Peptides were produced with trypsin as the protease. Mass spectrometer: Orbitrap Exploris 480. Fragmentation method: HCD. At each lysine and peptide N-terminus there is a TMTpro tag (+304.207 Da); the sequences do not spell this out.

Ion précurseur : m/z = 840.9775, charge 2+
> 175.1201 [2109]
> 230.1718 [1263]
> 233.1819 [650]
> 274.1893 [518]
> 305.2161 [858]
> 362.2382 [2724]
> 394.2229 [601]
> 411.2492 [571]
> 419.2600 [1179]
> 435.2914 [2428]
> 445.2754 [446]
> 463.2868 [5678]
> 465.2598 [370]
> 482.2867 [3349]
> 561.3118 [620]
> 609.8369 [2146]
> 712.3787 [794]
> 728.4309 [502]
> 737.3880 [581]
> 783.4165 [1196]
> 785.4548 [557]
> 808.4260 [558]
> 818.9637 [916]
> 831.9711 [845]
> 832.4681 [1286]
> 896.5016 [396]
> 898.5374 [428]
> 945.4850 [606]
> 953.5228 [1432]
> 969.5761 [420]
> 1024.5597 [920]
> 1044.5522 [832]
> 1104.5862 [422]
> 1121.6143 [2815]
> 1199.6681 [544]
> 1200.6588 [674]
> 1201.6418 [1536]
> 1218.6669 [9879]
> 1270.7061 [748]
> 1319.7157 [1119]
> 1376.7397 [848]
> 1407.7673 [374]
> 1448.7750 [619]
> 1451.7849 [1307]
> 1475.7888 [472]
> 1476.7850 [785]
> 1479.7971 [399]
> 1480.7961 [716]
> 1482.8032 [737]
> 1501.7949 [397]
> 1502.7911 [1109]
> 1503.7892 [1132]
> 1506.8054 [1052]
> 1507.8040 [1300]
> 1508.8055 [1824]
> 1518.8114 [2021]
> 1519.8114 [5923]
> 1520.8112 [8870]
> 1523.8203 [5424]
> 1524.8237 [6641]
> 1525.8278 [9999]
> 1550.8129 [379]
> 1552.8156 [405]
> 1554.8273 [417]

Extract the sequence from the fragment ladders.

Since the precursor at m/z 840.9775 has charge 2+, its neutral mass is 1679.940 Da.

Beginning at water plus a proton (19.018), read the y ions from the C-terminus:
y1 175.1201: +156.1023 = R
y2 274.1893: +99.0692 = V
y3 411.2492: +137.0599 = H
y4 482.2867: +71.0375 = A
y6 712.3787: +230.0920 = a gap, perhaps E + T, or M + V
y7 783.4165: +71.0378 = A
y8 896.5016: +113.0851 = L/I
y9 953.5228: +57.0212 = G
y10 1024.5597: +71.0369 = A
y11 1121.6143: +97.0546 = P
y12 1218.6669: +97.0526 = P
y13 1319.7157: +101.0488 = T
MH+ - last y ion: 361.23 = G with the terminal +304.21

b series | from N-terminus | start H+ (1.007):
b1 362.2382: +361.2309 = G with the terminal +304.21
b2 463.2868: +101.0486 = T
b ion 728.4309: +265.1441 = an unassigned stretch
b ion 785.4548: +57.0239 = G
b ion 898.5374: +113.0826 = L/I
b ion 969.5761: +71.0387 = A
b ion 1199.6681: +230.0920 = a gap, perhaps E + T, or M + V
b ion 1270.7061: +71.0380 = A
b ion 1407.7673: +137.0612 = H
Gap between the last b ion and the whole peptide (MH+, less water): 255.17 = a gap, perhaps R + V

Putting the steps together: GTPPAGLA<230.0920>AHVR. This is not a full sequence. Mass does not tell L from I, so L stands for either.

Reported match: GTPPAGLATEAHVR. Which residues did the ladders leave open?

The gap of 230.0920 is TE, calculated 230.090.
The peptide's calculated mass is 1679.928 Da.

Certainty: 99%
Matched peaks: 175.1201 [y1], 274.1893 [y2], 411.2492 [y3], 482.2867 [y4], 712.3787 [y6], 783.4165 [y7], 896.5016 [y8], 953.5228 [y9], 1024.5597 [y10], 1121.6143 [y11], 561.3118 [y11++], 1218.6669 [y12], 609.8369 [y12++], 1319.7157 [y13], 362.2382 [b1], 463.2868 [b2], 728.4309 [b5], 785.4548 [b6], 898.5374 [b7], 969.5761 [b8], 1199.6681 [b10], 1270.7061 [b11], 1407.7673 [b12], 394.2229 [y3-NH3], 465.2598 [y4-NH3], 1104.5862 [y11-NH3], 1200.6588 [y12-H2O], 1201.6418 [y12-NH3], 445.2754 [b2-H2O], 435.2914 [a2], 831.9711 [precursor-H2O++], 832.4681 [precursor-NH3++], 305.2161 [intact tag]